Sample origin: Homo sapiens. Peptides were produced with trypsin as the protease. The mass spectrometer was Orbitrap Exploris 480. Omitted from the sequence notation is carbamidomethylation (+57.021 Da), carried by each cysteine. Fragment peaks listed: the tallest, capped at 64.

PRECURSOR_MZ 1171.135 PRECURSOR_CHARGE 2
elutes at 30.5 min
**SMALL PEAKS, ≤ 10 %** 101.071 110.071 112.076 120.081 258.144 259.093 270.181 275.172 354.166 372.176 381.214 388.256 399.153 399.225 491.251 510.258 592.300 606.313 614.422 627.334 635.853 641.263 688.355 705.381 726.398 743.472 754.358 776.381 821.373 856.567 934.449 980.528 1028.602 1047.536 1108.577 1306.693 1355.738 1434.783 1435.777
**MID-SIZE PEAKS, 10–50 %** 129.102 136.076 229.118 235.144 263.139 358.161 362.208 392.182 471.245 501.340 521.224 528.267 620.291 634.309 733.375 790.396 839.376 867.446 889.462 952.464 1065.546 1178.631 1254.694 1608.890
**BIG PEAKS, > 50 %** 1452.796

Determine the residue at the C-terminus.
Lysine, K.

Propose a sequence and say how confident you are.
{"VYVEELK(+27.99)PTPEGDLEILLQK": 0.90}

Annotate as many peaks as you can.
101.071 Q immonium, 129.102 y1-H2O, 136.076 Y immonium, 229.118 int(VE), 235.144 a2, 258.144 y2-NH3, 259.093 int(EE), 263.139 b2, 270.181 int(LK(+27.99)), 275.172 y2, 354.166 int(EEL-H2O), 358.161 int(VEE), 362.208 b3, 372.176 int(EEL), 381.214 int(ELK(+27.99)-H2O), 388.256 y3, 392.182 int(YVE), 399.153 int(PEGD), 399.225 int(ELK(+27.99)), 471.245 int(VEEL), 491.251 b4, 501.340 y4, 521.224 int(YVEE), 528.267 int(EELK(+27.99)), 592.300 a5, 614.422 y5, 620.291 b5, 705.381 a6, 733.375 b6, 743.472 y6, 889.462 b7, 1028.602 y9, 1254.694 y11, 1355.738 y12, 1434.783 y13-H2O, 1435.777 y13-NH3, 1452.796 y13, 1608.890 y14

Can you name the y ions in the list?
y2, y3, y4, y5, y6, y9, y11, y12, y13 and y14.

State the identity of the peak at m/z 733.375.
The annotation at m/z 733.375 is b6, which stands for the first 6 residues (VYVEEL), charge 1+.

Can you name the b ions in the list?
b2, b3, b4, b5, b6 and b7.

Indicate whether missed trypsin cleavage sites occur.
The peptide contains none.